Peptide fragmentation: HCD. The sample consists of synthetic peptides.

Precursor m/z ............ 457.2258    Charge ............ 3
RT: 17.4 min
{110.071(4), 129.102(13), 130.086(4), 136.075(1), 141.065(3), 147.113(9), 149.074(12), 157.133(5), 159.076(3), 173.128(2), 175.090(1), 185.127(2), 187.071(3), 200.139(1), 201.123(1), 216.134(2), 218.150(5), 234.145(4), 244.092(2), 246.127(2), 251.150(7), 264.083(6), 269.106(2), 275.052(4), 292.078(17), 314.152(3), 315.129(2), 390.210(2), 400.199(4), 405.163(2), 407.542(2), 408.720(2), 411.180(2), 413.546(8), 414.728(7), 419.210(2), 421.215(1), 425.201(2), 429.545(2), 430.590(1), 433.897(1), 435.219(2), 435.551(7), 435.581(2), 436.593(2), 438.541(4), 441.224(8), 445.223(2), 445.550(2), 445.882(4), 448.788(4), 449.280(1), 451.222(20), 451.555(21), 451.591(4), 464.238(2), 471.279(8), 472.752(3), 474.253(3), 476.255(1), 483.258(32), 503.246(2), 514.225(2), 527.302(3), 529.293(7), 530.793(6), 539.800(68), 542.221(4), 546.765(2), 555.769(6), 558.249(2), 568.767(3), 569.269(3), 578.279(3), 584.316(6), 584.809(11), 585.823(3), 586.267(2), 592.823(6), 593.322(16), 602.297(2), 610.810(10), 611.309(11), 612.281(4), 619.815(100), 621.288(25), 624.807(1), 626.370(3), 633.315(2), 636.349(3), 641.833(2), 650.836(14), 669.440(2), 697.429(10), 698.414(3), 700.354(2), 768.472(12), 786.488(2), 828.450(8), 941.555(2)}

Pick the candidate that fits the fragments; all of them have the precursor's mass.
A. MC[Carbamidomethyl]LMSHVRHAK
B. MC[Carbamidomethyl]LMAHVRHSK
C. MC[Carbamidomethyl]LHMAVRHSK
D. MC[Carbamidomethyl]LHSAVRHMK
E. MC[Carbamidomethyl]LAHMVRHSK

Candidate C. Count of matched b and y ions: 8 for A, 11 for B, 14 for C, 12 for D and 11 for E.

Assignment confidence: secure
Peak labels: H immonium at 110.071, y1-H2O at 129.102, y1-NH3 at 130.086, y1 at 147.113, y2-H2O at 216.134, y2 at 234.145, internal LH at 251.150, a2 at 264.083, internal HM at 269.106, b2 at 292.078, b3 at 405.163, internal C[Carbamidomethyl]LH at 411.180, y10^3+ at 413.546, y7^2+ at 414.728, precursor-H2O^3+ at 451.222, precursor-NH3^3+ at 451.555, y8-H2O^2+ at 474.253, y8^2+ at 483.258, a4 at 514.225, y4 at 527.302, y9-H2O^2+ at 530.793, y9^2+ at 539.800, b4 at 542.221, b9^2+ at 568.767, b9^2+ isotope at 569.269, y10-H2O^2+ at 610.810, y10-H2O^2+ isotope at 611.309, b10^2+ at 612.281, y10^2+ at 619.815, y5 at 626.370, y7 at 828.450